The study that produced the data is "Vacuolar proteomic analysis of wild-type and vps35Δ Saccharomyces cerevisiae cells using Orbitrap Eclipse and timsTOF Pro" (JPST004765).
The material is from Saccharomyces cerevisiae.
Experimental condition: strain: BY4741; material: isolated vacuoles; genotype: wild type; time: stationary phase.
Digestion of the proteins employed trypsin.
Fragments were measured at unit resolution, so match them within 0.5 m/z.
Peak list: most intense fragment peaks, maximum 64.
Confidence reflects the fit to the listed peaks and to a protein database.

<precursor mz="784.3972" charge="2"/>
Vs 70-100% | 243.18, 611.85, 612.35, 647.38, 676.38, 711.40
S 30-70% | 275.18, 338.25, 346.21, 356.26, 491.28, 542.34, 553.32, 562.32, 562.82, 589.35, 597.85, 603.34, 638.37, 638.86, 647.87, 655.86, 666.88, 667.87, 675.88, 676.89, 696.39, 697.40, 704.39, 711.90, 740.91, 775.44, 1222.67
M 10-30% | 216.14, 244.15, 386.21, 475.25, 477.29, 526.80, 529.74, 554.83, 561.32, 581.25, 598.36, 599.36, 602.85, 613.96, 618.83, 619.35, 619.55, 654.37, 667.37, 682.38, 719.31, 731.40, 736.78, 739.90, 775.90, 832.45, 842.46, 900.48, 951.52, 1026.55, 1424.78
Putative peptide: EILSGFHNAGPVAGAGA 99%
PTMs: none
Theoretical neutral mass: 1566.7791 Da
Mass error: +0.5 ppm
Share of listed intensity explained: 33%
Cleavages seen: 10 of 16
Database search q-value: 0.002
Precursor neutral mass: 1566.780 Da
Specificity: one end was not made by the enzyme
Matched peaks:
243.18  b2
275.18  y4
338.25  b3-18
346.21  y5
356.26  b3
542.34  y7
562.32  b11^2+
599.36  y8
611.85  b12^2+
619.35  a6
647.38  b6
654.37  y15-18^2+
675.88  b14^2+
739.90  b16^2+
775.44  parent-18^2+
951.52  b9-18
1026.55  b10
1222.67  b12